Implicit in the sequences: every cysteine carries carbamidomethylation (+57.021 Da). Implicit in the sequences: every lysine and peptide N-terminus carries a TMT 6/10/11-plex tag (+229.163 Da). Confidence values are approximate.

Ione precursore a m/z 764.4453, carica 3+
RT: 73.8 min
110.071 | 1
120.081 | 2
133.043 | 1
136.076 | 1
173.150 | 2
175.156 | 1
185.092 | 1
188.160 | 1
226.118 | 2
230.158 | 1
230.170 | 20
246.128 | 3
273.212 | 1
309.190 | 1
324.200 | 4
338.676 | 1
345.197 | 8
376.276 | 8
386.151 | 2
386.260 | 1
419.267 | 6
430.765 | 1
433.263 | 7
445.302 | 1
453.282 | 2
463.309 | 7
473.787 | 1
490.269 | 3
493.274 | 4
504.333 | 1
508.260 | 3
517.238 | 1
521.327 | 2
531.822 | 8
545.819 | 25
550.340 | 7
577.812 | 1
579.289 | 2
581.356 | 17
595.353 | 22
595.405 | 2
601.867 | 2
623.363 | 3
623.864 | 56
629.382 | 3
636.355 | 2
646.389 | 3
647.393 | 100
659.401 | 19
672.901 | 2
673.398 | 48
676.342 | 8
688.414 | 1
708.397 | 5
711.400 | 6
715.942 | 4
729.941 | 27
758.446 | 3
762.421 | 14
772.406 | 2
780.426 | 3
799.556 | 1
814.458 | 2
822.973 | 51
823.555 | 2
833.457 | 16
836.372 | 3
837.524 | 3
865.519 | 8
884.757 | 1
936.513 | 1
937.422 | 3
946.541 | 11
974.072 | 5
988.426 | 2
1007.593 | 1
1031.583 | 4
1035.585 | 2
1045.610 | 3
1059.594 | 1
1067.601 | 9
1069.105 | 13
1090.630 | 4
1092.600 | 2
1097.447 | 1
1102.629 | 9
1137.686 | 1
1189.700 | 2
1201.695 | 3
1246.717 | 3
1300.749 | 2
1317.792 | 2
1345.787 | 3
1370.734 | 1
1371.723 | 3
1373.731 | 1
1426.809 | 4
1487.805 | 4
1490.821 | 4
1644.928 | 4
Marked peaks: 647.39: y4, 623.86: b7^2, 822.97: b11^2, 673.40: b8^2, 729.94: b9^2, 545.82: b5^2, 595.35: b6^2, 230.17: tag ion, 833.46: y6, 762.42: y5, 946.54: y7, 1102.63: y9, 865.52: b3, 345.20: b1, 376.28: y1, 463.31: y2, 550.34: y3, 433.26: b3^2, 974.07: y14^2, 1426.81: y12, 324.20: y4^2, 1090.63: b5, 1644.93: b11, 1201.70: y10, 758.45: p-H2O^3, 1345.79: b8, 1045.61: y8, 508.26: b2, 837.52: a3, 1246.72: b7, 629.38: y4-H2O, 226.12: internal PQ, 521.33: internal YK, 1189.70: b6, 814.46: b11-NH3^2, 1317.79: a8, 185.09: internal PS, 445.30: y2-H2O, 136.08: imm Y
Candidate: DYKPQVGVIADPSSK
Reliability: 0.99
Alternative assignments: -
Modified residues: only the fixed ones | Calculated mass: 2290.3141 Da | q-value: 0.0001 | From protein: Collagen type XII alpha 1 chain (COL12A1, A0ABI7XGY5) | Residues: 2602-2616 | Precursor neutral mass: 2290.314 Da | Order taken from the database: P4-Q5

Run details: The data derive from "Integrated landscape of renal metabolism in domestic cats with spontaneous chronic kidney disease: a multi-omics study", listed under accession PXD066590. Material from Felis catus was analysed. Conditions of this sample: material: kidney medulla. Proteolytic enzyme: trypsin. Source instrument: Orbitrap Fusion Lumos.